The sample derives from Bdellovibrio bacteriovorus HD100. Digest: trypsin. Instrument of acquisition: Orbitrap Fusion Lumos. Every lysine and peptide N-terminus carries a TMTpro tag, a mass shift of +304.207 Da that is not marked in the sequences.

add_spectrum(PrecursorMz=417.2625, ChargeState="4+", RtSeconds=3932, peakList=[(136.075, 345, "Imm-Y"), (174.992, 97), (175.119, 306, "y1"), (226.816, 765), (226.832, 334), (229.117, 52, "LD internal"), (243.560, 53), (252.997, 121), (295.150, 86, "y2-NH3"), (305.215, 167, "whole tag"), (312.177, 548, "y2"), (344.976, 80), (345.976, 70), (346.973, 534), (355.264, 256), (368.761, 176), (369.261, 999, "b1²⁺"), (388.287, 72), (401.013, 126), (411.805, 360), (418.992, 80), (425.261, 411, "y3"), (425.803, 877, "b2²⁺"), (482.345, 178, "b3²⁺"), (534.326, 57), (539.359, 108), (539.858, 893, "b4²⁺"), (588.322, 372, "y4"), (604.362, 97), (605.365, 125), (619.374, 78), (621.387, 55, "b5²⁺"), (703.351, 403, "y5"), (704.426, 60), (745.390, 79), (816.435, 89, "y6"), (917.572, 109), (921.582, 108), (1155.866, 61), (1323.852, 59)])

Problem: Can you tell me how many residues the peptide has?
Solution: Residue count: 8.

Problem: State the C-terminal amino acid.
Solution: Arginine, i.e. R.

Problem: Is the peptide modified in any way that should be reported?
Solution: No modifications to list.

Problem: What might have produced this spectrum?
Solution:
  KLLDYLHR 99%